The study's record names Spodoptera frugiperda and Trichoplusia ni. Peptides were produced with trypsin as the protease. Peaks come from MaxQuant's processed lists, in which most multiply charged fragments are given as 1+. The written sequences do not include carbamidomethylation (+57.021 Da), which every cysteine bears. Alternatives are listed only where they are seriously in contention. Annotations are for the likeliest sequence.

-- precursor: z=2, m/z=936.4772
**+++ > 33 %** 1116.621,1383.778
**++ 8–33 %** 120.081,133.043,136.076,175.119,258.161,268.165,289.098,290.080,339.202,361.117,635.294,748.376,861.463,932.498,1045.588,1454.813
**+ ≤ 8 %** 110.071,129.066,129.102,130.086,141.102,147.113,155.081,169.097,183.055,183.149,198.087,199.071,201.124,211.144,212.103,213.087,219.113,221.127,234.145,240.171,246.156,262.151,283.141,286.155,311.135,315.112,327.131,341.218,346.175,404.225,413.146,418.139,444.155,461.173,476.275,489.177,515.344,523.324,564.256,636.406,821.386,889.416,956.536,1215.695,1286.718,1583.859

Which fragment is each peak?
y1	175.119
y2	262.151
y4	404.225
y5	564.256
y6	635.294
y7	748.376
y8	861.463
y9	932.498
y10	1045.588
y11	1116.621
y12	1215.695
y13	1286.718
y14	1383.778
y15	1454.813
y16	1583.859
b2	129.066
b3	289.098
b4	418.139
b5	489.177
internal-AP-CO	141.102
internal-AP	169.097
internal-PAV	268.165
internal-CE	290.080
internal-APAV	339.202
internal-ACE	361.117
internal-PAVALA	523.324
Imm-C(cam)	133.043

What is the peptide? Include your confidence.
GACEAPAVALALLACAASR
Confidence: very strong

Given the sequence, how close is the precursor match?
Error +0.3 ppm vs. calculated m/z 936.4769.

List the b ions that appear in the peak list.
b2, b3, b4 and b5.

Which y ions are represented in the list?
y1, y2, y4, y5, y6, y7, y8, y9, y10, y11, y12, y13, y14, y15 and y16.